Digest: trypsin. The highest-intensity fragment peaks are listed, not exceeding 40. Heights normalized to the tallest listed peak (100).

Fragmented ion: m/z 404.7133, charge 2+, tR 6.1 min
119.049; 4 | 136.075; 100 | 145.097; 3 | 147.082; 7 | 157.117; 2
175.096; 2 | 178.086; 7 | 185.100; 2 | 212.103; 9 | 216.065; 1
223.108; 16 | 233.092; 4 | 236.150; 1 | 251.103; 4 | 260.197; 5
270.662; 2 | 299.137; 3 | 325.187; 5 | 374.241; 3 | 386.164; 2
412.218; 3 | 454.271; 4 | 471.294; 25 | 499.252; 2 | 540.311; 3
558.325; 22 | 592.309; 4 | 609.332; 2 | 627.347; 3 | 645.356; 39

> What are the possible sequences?
YSSPNLK
Certainty: 0.99

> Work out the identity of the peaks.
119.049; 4 ? | 136.075; 100 imm Y | 145.097; 3 ? | 147.082; 7 ? | 157.117; 2 ?
175.096; 2 ? | 178.086; 7 ? | 185.100; 2 ? | 212.103; 9 int(PN) | 216.065; 1 ?
223.108; 16 a2 | 233.092; 4 b2-H2O | 236.150; 1 y4 2+ | 251.103; 4 b2 | 260.197; 5 y2
270.662; 2 y5-H2O 2+ | 299.137; 3 int(SPN) | 325.187; 5 int(PNL) | 374.241; 3 y3 | 386.164; 2 ?
412.218; 3 int(SPNL) | 454.271; 4 y4-NH3 | 471.294; 25 y4 | 499.252; 2 ? | 540.311; 3 y5-H2O
558.325; 22 y5 | 592.309; 4 ? | 609.332; 2 ? | 627.347; 3 y6-H2O | 645.356; 39 y6

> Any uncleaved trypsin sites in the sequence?
No missed cleavages.